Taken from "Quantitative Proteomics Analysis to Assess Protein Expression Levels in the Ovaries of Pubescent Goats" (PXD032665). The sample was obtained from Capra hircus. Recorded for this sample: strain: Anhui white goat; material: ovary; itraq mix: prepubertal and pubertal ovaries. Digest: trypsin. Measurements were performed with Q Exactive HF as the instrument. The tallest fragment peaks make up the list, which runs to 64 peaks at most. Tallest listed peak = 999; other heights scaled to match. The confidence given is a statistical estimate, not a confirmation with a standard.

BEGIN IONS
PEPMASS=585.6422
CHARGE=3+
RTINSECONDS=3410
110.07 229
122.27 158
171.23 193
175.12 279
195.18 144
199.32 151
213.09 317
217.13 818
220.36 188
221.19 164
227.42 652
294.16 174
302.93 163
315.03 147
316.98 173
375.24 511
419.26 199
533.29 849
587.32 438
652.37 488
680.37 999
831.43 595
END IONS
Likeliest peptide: (itraq8)-NGGFPFPFPDISR
Conf.: almost certain
PTMs: an iTRAQ 8-plex tag on the N-terminus
Elemental formula: C76[13C]7H119N20[15N]O21
Bond coverage: 7 of 12
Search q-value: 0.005
Observed mass: 1753.905 Da
Labelled peaks: b4 680.37, b3 533.29, y7 831.43, y3 375.24, a4 652.37, y5 587.32, internal PD 213.09, y1 175.12, b1 419.26, y5^2 294.16